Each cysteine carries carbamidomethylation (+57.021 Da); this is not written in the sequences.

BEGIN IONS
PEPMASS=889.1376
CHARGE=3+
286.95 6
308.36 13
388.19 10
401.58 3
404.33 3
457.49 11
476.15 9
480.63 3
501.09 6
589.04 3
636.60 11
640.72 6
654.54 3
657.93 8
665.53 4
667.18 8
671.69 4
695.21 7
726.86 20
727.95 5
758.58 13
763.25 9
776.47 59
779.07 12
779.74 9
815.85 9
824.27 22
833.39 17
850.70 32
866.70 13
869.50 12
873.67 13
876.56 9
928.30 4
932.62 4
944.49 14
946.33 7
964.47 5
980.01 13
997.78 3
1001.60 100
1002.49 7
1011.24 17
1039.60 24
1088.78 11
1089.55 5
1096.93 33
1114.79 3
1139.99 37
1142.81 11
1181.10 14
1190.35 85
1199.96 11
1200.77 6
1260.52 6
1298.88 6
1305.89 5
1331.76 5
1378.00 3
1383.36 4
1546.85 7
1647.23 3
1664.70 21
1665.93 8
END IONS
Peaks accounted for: 1001.60 y9+ | 1190.35 y21++ | 776.47 b13++ | 1139.99 y20++ | 1039.60 y18++ | 824.27 b14-H2O++ or b14-NH3++ | 1664.70 b14+ | 726.86 b12++ | 833.39 b14++ | 1011.24 y17++ | 1181.10 y21-H2O++ | 457.49 y12+++ | 388.19 b3+ | 1002.49 y9+ isotope | 1260.52 b22++ | 1114.79 y10+
ID: (+26)-IFTSIGEDYDERVLPSITTEILK
Conf.: unlikely
Alternatives: none in contention
Precursor neutral mass: 2664.391 Da

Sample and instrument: The sample is from Homo sapiens. Conditions of this sample: strain: MCF-7; material: cells; extract: immunoprecipitate, in-gel trypsin digest. The protease used was trypsin. Expect fragment mass errors of up to 0.5 m/z.